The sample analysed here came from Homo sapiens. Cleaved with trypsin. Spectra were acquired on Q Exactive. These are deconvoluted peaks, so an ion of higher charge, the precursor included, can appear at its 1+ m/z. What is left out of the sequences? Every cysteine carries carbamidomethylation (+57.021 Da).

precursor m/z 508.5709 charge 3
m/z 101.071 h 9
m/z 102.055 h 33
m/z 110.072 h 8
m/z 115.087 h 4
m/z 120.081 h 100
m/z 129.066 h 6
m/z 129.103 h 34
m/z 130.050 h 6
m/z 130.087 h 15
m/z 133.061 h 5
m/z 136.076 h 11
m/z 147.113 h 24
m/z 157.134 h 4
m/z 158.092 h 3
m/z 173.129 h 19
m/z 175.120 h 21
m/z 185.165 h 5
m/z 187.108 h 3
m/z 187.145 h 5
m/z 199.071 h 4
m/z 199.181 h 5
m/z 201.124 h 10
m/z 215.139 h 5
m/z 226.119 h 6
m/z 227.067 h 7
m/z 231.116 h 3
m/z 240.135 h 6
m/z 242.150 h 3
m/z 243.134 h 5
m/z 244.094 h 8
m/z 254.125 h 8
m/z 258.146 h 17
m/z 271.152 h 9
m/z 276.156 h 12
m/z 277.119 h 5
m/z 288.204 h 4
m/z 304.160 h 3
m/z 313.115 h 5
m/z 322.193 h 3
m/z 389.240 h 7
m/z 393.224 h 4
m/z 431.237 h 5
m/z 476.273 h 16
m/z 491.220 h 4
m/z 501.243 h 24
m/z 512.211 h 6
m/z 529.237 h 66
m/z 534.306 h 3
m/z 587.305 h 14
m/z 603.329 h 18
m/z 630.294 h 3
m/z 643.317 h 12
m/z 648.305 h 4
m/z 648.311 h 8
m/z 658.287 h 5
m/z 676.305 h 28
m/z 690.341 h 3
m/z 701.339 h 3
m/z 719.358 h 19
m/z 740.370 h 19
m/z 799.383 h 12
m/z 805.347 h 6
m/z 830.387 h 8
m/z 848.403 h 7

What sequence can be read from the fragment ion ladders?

The neutral mass of the precursor (m/z 508.5709, 3+) is 1522.691 Da.

y series, read from the C-terminus, starting from water plus a proton (19.018):
y1 147.113: +128.095 = K
y2 276.156: +129.043 = E
y3 389.240: +113.084 = L/I
y4 476.273: +87.033 = S
y6 719.358: +243.085 = maybe D + Q, or E + N, or G + W; order not shown
y7 848.403: +129.045 = E
From the final y ion to the full peptide (MH+): 675.30 = a gap, left open

In the b series, reading runs from the N-terminus and begins at a proton (1.007):
b2 271.152: +270.145 = maybe N + R; order not shown
b4 529.237: +258.085 = a mass that would fit E + E
b5 676.305: +147.068 = F
b6 805.347: +129.042 = E

These steps get as far as <270.145><258.085>FE<243.085>SLEK, leaving the gaps open. Each L may be isoleucine.

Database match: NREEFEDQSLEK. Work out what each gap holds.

270.145: NR, 270.144 by calculation
258.085: EE, 258.085 by calculation
243.085: DQ, 243.086 by calculation
The peptide's calculated mass is 1522.690 Da.

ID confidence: secure, 99%
Peak assignments: imm. Q (101.071), imm. E (102.055), imm. F (120.081), y1-18 (129.103), y1-17 (130.087), y1 (147.113), int. SL-28 (173.129), int. SL (201.124), int. LE-28 (215.139), int. LE (243.134), int. DQ (244.094), b2-17 (254.125), y2-18 (258.146), b2 (271.152), y2 (276.156), int. EF (277.119), y3 (389.240), y4 (476.273), a4 (501.243), b4-17 (512.211), b4 (529.237), y5-17 (587.305), a5 (648.311), b5 (676.305), y6 (719.358), b6 (805.347), y7-18 (830.387), y7 (848.403)